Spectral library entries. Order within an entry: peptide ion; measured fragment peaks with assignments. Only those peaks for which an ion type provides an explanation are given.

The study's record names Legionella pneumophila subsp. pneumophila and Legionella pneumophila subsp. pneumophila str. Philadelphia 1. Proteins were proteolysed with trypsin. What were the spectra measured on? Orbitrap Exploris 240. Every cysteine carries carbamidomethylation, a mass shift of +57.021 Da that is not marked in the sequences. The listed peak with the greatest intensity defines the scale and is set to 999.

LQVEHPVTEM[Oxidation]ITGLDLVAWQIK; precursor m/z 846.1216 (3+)
mz = 647.334 RelativeIntensity = 999 label = b11^2
mz = 147.113 RelativeIntensity = 569 label = y1
mz = 972.550 RelativeIntensity = 483 label = y8
mz = 242.150 RelativeIntensity = 476 label = b2
mz = 645.373 RelativeIntensity = 438 label = y5
mz = 1180.566 RelativeIntensity = 432 label = b10
mz = 1142.662 RelativeIntensity = 430 label = y10
mz = 744.453 RelativeIntensity = 388 label = y6
mz = 590.784 RelativeIntensity = 359 label = b10^2
mz = 574.343 RelativeIntensity = 336 label = y4
mz = 129.102 RelativeIntensity = 275 label = y1-H2O
mz = 1243.692 RelativeIntensity = 251 label = y11
mz = 857.530 RelativeIntensity = 236 label = y7
mz = 1033.529 RelativeIntensity = 221 label = b9
mz = 803.442 RelativeIntensity = 210 label = b7
mz = 130.086 RelativeIntensity = 206 label = y1-NH3
mz = 607.319 RelativeIntensity = 203 label = b5
mz = 517.271 RelativeIntensity = 191 label = b9^2
mz = 697.853 RelativeIntensity = 178 label = b12^2
mz = 1293.653 RelativeIntensity = 164 label = b11
mz = 260.197 RelativeIntensity = 147 label = y2
mz = 388.254 RelativeIntensity = 143 label = y3
mz = 1085.642 RelativeIntensity = 136 label = y9
Est. probability: 99%